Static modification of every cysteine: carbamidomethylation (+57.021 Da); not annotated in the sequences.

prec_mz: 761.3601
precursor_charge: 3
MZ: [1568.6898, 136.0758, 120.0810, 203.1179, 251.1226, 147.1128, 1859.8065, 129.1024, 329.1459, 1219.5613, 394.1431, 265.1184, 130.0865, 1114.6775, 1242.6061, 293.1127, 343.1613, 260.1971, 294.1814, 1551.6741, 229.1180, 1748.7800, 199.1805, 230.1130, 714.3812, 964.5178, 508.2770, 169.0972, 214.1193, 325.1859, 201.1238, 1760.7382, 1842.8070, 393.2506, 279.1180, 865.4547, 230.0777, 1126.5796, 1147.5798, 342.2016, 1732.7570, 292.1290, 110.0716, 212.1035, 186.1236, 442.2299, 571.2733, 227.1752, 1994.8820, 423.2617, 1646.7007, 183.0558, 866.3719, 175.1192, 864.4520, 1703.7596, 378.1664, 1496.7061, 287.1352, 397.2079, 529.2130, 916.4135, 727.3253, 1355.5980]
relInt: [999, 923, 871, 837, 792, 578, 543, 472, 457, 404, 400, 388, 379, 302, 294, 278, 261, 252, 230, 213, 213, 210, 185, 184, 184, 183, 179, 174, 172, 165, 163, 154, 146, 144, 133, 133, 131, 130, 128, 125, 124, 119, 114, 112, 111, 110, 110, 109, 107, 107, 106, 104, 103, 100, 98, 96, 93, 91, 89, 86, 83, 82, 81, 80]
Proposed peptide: VNDLILLGNGGDYADYQYLK with a calcium ion in place of two protons (+37.947 Da) (unlocalised)
Confidence in the match: 0.40
Assigned peaks: {"1568.69": "b15", "136.08": "imm. Y", "147.11": "y1", "1859.81": "b17", "129.10": "y1-H2O", "329.15": "b3", "1219.56": "b12", "130.09": "y1-NH3", "343.16": "int NDL", "260.20": "y2", "1551.67": "b15-NH3", "714.38": "y5", "214.12": "b2", "342.20": "int DLI", "186.12": "a2", "442.23": "b4", "423.26": "y3"}

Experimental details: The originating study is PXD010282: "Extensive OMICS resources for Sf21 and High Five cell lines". The study covers Spodoptera frugiperda and Trichoplusia ni. The sample: strain: Sf21; material: cells; extract: tryptic peptides, high pH reversed-phase prefractionated; method: MaxQuant Andromeda peak list, HCD FTMS. Peptides were produced with trypsin as the protease. Note that fragments of known charge are reported as if singly charged.